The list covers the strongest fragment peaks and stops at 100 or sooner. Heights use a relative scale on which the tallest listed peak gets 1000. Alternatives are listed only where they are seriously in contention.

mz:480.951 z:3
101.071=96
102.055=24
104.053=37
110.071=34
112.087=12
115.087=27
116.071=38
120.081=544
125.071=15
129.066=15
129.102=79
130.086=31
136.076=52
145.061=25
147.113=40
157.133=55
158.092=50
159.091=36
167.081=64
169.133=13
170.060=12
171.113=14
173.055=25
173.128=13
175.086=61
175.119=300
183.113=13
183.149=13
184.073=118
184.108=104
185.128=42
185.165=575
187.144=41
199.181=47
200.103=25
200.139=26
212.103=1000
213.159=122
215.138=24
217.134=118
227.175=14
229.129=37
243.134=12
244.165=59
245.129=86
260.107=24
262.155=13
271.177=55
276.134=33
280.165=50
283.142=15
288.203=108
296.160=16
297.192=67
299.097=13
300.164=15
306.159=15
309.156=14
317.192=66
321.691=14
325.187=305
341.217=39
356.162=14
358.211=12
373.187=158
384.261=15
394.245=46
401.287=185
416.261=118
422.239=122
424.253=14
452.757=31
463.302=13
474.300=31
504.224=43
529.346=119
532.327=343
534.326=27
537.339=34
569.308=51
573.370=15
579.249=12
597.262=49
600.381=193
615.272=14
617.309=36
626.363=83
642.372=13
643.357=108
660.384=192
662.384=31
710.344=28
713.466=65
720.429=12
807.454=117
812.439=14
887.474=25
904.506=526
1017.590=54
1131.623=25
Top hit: LVPNIPFQMLLR (prob. 0.99)
Chemical formula: C68H113N17O15S
Bond coverage: 10 of 11
Measured neutral mass: 1439.831 Da
Order not shown by the fragments: L1-V2
Explained peaks: 175.119 -> y1; 288.203 -> y2; 401.287 -> y3; 532.327 -> y4; 660.384 -> y5; 807.454 -> y6; 904.506 -> y7; 452.757 -> y7^2; 1017.590 -> y8; 1131.623 -> y9; 213.159 -> b2; 424.253 -> b4; 537.339 -> b5; 158.092 -> y1-NH3; 271.177 -> y2-NH3; 384.261 -> y3-NH3; 643.357 -> y5-NH3; 887.474 -> y7-NH3; 185.165 -> a2; 184.108 -> internal PN-CO; 199.181 -> internal LL-CO; 212.103 -> internal PN; 217.134 -> internal PF-CO; 227.175 -> internal LL; 245.129 -> internal PF; 260.107 -> internal QM; 276.134 -> internal FQ; 325.187 -> internal PNI; 358.211 -> internal IPF; 373.187 -> internal PFQ; 422.239 -> internal PNIP; 504.224 -> internal PFQM; 569.308 -> internal PNIPF; 617.309 -> internal PFQML; 101.071 -> Q immonium; 104.053 -> M immonium; 112.087 -> R-NH3 immonium; 120.081 -> F immonium

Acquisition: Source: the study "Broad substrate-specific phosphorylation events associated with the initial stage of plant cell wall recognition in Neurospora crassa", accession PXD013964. The analysed material came from Neurospora crassa. Experimental condition: strain: FGSC 2489; genotype: wild type; medium: Vogel's salts, pre-grown on 2% sucrose; treatment: glucomannodextrins; dose: 2 mM; time: 2 minute. For digestion, trypsin was used. These spectra were measured on Q Exactive.